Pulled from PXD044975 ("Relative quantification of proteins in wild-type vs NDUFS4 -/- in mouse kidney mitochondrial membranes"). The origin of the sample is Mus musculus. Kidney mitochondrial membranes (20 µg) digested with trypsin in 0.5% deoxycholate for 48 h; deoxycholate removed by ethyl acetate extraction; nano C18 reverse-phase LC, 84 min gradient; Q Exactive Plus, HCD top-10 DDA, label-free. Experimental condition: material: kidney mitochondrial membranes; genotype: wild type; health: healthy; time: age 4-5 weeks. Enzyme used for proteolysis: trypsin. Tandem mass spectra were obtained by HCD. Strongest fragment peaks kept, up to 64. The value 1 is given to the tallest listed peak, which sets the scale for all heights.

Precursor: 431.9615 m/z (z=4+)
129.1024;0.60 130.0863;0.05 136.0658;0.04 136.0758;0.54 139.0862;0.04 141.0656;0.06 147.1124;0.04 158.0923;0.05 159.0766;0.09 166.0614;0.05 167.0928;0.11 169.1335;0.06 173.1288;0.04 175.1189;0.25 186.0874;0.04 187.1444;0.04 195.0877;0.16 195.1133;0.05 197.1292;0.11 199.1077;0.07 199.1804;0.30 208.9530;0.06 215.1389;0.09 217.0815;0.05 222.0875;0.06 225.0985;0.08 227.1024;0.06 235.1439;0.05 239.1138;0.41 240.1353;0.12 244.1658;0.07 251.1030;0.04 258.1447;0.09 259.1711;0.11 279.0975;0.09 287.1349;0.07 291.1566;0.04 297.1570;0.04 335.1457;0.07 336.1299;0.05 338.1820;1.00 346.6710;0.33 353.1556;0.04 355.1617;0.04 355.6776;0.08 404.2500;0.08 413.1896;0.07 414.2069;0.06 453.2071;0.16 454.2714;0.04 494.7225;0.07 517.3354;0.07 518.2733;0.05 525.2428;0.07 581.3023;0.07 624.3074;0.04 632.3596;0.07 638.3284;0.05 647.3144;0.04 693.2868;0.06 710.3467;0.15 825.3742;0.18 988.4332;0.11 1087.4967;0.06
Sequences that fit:
1. ITHTGQVYDEKDYR (prob. 0.99)
Formula: C75H113N21O26 | Theoretical neutral mass: 1723.8166 Da | Explained intensity: 60% | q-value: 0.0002 | From protein: NADH dehydrogenase [ubiquinone] iron-sulfur protein 6, mitochondrial (Ndufs6, P52503) | Residues: 31-44 | Neutral mass: 1723.817 Da | Stretches of unproven order: I1-T2, H3-Q6
Peak identities:
- 175.1189: y1 +R
- 338.1820: y2 +Y
- 453.2071: y3 +D
- 581.3023: y4 +K
- 291.1566: y4²⁺
- 710.3467: y5 +E
- 355.6776: y5²⁺
- 825.3742: y6 +D
- 413.1896: y6²⁺
- 988.4332: y7 +Y
- 494.7225: y7²⁺
- 1087.4967: y8 +V
- 215.1389: b2 +IT
- 638.3284: b6
- 158.0923: y1-NH3
- 346.6710: y5-H2O²⁺
- 197.1292: b2-H2O
- 187.1444: a2
- 141.0656: int(TG-H2O)
- 159.0766: int(TG)
- 186.0874: int(GQ)
- 239.1138: int(TH)
- 240.1353: int(EK-H2O)
- 251.1030: int(YD-CO)
- 258.1447: int(EK)
- 279.0975: int(YD)
- 287.1349: int(TGQ)
- 136.0758: imm Y